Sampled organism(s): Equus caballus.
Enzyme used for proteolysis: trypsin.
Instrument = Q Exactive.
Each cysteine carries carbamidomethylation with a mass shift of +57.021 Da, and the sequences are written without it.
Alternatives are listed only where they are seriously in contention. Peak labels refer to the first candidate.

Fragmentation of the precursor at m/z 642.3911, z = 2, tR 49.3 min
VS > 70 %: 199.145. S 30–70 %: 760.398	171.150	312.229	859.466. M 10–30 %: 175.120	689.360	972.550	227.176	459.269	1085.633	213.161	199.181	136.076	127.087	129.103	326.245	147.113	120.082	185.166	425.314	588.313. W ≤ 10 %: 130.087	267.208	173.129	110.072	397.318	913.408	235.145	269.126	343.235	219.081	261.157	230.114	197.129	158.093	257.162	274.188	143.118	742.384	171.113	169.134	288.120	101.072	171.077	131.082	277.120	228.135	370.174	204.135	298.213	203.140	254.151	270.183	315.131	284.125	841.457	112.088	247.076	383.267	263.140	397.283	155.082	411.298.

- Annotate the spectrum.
  y1 +R (175.120) | y2 +V (274.188) | y4 +GQ (459.269) | y5 +E (588.313) | y6 +T (689.360) | y7 +A (760.398) | y8 +V (859.466) | y9 +L (972.550) | y10 +L (1085.633) | b2 +VV (199.145) | b3 +L (312.229) | b4 +L (425.314) | y1-NH3 (158.093) | y2-NH3 (257.162) | y7-H2O (742.384) | y8-H2O (841.457) | a2 (171.150) | a4 (397.318) | internal VA-CO (143.118) | internal VA (171.113) | internal VL-CO (185.166) | internal LL-CO (199.181) | internal VL (213.161) | internal LL (227.176) | internal QV (228.135) | internal TEG (288.120) | internal EGQ (315.131) | internal VLL (326.245) | internal LLVA (397.283) | imm. Q (101.072) | imm. R-NH3 (112.088)

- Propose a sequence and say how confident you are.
  VVLLVATEGQVR, probability 99%